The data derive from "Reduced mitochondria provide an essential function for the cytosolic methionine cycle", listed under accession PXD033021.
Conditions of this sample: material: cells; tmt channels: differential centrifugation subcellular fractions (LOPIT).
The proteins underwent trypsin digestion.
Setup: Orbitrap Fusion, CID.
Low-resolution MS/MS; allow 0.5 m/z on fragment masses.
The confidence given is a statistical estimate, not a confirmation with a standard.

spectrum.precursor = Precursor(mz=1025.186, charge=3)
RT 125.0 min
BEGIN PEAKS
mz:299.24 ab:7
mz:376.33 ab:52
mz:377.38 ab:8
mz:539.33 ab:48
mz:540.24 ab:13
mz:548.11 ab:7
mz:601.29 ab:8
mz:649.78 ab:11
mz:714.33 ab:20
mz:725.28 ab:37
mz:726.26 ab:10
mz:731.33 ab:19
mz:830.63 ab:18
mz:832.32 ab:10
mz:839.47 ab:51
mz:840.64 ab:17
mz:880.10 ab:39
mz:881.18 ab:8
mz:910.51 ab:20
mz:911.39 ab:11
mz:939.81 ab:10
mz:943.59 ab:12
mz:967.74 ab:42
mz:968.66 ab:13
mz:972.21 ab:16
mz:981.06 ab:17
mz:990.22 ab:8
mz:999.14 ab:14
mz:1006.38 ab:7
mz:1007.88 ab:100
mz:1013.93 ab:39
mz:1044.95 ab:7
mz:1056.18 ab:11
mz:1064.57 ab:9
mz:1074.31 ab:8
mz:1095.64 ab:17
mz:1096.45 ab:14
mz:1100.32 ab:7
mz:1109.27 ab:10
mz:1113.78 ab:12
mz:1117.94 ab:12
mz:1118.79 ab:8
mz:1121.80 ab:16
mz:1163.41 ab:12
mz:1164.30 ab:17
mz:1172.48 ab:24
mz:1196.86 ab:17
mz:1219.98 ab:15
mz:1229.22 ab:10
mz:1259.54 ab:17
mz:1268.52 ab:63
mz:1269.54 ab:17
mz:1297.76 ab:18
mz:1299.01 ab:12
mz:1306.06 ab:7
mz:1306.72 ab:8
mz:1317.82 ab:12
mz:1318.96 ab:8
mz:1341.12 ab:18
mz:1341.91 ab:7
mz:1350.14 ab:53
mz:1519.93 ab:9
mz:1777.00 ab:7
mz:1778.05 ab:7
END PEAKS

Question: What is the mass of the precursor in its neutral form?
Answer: 3072.536 Da, found by subtracting 1.00728 from the m/z and multiplying the difference by 3.

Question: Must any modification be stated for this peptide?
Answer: Yes, specifically a TMT 6/10/11-plex tag on K27.

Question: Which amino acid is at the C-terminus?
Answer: It is lysine (K).

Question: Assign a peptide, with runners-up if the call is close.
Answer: NLAFTALTNDQQTTGTVTTAGGANWYK(tmt), 99%

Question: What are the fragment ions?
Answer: 299.24 (b3) | 376.33 (y1) | 377.38 (y1 isotope) | 539.33 (y2) | 540.24 (y2 isotope) | 601.29 (b6-NH3) | 714.33 (b7-NH3) | 725.28 (y3) | 726.26 (y3 isotope) | 731.33 (b7) | 830.63 (b16-H2O(2+)) | 839.47 (y4) | 840.64 (y4 isotope) | 880.10 (b17-H2O(2+)) | 910.51 (y5) | 911.39 (y5 isotope) | 939.81 (b18(2+)) | 967.74 (y6) | 968.66 (y6 isotope) | 981.06 (b19-H2O(2+)) | 990.22 (b19(2+)) | 1044.95 (b21-H2O(2+)) | 1064.57 (y18(2+)) | 1095.64 (y8) | 1096.45 (y8 isotope) | 1109.27 (b23-H2O(2+)) | 1117.94 (b23(2+)) | 1121.80 (y19(2+)) | 1172.48 (y20(2+) or b11-NH3) | 1268.52 (b25(2+)) | 1297.76 (y10) | 1317.82 (b12) | 1318.96 (b12 isotope) | 1341.12 (b26-H2O(2+) or b26-NH3(2+)) | 1350.14 (b26(2+)) | 1777.00 (b17) | 1778.05 (b17 isotope)